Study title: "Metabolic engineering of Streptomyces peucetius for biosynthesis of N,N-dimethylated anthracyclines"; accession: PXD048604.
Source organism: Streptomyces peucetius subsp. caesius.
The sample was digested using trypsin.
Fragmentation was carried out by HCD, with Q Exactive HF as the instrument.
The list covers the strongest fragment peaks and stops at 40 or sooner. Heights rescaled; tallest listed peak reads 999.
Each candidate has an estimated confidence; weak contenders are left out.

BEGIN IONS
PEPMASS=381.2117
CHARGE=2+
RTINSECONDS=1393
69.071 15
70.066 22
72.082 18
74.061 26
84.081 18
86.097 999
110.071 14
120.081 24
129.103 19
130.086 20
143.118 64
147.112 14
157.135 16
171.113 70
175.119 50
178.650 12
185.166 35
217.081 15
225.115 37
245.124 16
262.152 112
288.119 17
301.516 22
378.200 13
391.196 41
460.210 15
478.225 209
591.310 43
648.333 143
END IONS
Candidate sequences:
* LGISESR (secure, 99%)
Calculated mass: 760.4079 Da | Explained intensity: 83% | Bonds covered: 6 of 6 | Organism: Streptomyces peucetius | Stretches of unproven order: none
Peak assignments: 86.10 (immonium L/I); 143.12 (a2); 171.11 (b2); 175.12 (y1); 217.08 (internal SE); 245.12 (y2-NH3); 262.15 (y2); 391.20 (y3); 478.23 (y4); 591.31 (y5); 648.33 (y6)